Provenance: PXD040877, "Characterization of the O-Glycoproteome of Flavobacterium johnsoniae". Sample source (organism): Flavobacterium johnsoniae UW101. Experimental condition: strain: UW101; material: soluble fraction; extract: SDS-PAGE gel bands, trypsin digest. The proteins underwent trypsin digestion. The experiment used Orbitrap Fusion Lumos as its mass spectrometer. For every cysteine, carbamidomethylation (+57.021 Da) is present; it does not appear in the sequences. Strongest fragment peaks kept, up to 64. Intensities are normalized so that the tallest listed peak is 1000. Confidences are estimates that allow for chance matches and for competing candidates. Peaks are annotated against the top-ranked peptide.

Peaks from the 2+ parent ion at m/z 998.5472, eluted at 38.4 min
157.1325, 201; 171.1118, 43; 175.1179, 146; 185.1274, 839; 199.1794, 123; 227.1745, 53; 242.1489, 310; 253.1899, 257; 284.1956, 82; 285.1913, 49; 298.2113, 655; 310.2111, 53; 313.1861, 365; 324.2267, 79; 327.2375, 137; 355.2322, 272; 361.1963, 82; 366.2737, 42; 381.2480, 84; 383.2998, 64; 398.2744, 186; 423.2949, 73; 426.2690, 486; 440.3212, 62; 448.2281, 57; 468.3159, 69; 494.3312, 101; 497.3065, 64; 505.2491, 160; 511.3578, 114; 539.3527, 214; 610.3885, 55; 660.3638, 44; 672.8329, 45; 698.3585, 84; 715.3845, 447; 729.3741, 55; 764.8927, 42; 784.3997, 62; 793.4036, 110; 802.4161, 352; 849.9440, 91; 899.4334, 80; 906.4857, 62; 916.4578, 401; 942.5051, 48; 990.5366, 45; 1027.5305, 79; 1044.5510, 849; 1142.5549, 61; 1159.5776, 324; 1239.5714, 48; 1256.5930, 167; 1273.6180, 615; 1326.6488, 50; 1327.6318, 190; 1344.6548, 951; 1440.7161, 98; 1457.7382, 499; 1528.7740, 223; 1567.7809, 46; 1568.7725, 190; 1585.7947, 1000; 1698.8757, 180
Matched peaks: 175.12 = y1 +R | 361.20 = y2 +W | 448.23 = y3 +S | 505.25 = y4 +G | 715.38 = y6 +PL | 802.42 = y7 +S | 916.46 = y8 +N | 1044.55 = y9 +K | 1159.58 = y10 +D | 1273.62 = y11 +N | 1344.65 = y12 +A | 672.83 = y12^2 | 1457.74 = y13 +L | 729.37 = y13^2 | 1528.77 = y14 +A | 764.89 = y14^2 | 1585.79 = y15 +G | 793.40 = y15^2 | 1698.88 = y16 +I | 849.94 = y16^2 | 906.49 = y17^2 +L | 185.13 = b2 +IA | 298.21 = b3 +L | 468.32 = b5 +IG | 539.35 = b6 +A | 698.36 = y6-17 | 784.40 = y7-18 | 899.43 = y8-17 | 1027.53 = y9-17 | 1142.55 = y10-17 | 1256.59 = y11-17 | 1326.65 = y12-18 | 1327.63 = y12-17 | 1440.72 = y13-17 | 1567.78 = y15-18 | 1568.77 = y15-17 | 157.13 = a2 | 440.32 = a5 | 511.36 = a6 | 171.11 = internal IG | 199.18 = internal LI-28 | 227.17 = internal LI | 242.15 = internal IGA | 284.20 = internal LIG | 313.19 = internal GALA | 355.23 = internal ALIG
Peptide call: IALIGALANDKNSPLGSWR - 0.99
Modified residues: none
Formula: C89H146N26O26
Bonds covered: 16 of 18
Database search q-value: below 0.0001
Neutral mass: 1995.080 Da
Order not fixed by the main ion series: I1-A2, P14-L15